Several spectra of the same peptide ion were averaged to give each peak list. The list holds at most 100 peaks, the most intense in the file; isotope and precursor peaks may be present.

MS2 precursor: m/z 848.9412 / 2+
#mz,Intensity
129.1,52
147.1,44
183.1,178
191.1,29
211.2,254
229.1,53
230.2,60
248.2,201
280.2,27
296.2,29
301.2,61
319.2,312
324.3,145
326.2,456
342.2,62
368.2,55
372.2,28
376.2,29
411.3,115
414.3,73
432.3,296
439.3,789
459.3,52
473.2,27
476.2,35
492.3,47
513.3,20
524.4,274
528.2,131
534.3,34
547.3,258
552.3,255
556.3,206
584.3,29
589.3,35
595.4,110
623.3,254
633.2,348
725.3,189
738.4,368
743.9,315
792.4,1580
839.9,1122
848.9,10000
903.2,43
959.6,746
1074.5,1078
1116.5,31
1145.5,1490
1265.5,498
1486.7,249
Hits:
* LPLDLADTSSHDIATK | 99%
PTMs: none; Formula: C73H121N19O27; Calculated monoisotopic mass: 1695.8679 Da; Explained intensity: 51%; Bonds covered: 12 of 15
Fragment matches: y(1)-H2O at 129.1; y(1) at 147.1; a(2) at 183.1; b(2) at 211.2; y(2)-H2O at 230.2; y(2) at 248.2; a(3) at 296.2; y(3)-H2O at 301.2; y(3) at 319.2; b(3) at 324.3; a(4) at 411.3; y(4)-H2O at 414.3; y(4) at 432.3; b(4) at 439.3; a(5) at 524.4; b(5)-H2O at 534.3; y(5) at 547.3; b(5) at 552.3; a(6) at 595.4; b(6) at 623.3; b(12)^2+ at 633.2; b(14)^2+ at 725.3; b(7) at 738.4; y(14)^2+ at 743.9; y(15)^2+ at 792.4; p-H2O^2+ at 839.9; y(9) at 959.6; y(10) at 1074.5; y(11) at 1145.5; b(12) at 1265.5; y(14) at 1486.7

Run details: Sample origin: Rattus norvegicus. Fragmentation | CID. The fragment scans are low resolution (about ±0.5 m/z).